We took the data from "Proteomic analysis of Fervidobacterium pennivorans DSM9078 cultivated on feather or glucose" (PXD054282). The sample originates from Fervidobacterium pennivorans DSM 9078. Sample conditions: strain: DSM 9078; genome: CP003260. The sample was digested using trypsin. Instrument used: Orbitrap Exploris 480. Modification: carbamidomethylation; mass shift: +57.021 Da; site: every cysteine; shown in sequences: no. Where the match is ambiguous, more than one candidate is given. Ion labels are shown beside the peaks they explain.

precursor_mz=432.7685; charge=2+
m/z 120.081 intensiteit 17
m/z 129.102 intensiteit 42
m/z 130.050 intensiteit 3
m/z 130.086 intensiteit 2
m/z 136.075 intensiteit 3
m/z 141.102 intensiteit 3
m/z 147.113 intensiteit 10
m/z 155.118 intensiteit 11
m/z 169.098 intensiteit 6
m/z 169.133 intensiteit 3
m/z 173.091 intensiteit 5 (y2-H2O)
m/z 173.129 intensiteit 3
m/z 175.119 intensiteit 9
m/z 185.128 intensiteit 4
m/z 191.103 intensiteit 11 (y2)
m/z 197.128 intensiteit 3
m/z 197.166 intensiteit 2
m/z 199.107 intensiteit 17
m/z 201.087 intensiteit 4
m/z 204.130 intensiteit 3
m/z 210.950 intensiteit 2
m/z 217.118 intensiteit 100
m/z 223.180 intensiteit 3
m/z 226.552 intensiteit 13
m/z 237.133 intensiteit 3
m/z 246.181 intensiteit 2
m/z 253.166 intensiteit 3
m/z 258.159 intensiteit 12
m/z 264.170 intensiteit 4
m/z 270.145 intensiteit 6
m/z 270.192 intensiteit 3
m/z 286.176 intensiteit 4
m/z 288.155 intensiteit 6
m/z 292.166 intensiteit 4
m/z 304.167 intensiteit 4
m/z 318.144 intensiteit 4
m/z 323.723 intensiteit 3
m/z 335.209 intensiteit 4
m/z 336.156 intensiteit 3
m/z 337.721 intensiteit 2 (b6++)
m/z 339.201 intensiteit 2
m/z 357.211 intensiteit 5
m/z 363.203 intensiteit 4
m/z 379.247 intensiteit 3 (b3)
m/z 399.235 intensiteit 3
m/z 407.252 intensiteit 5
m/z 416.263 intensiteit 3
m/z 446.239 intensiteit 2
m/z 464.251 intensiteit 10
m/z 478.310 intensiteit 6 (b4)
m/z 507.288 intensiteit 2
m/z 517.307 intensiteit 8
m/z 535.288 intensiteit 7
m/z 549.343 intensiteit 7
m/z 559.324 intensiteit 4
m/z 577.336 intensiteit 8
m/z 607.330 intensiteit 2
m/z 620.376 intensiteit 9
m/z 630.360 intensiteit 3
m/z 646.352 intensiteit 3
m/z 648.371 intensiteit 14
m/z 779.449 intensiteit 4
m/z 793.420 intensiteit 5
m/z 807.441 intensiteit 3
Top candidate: KLHVPVTA
ID confidence: 0.30
Other candidates: anything else [0.70]
Observed mass: 863.522 Da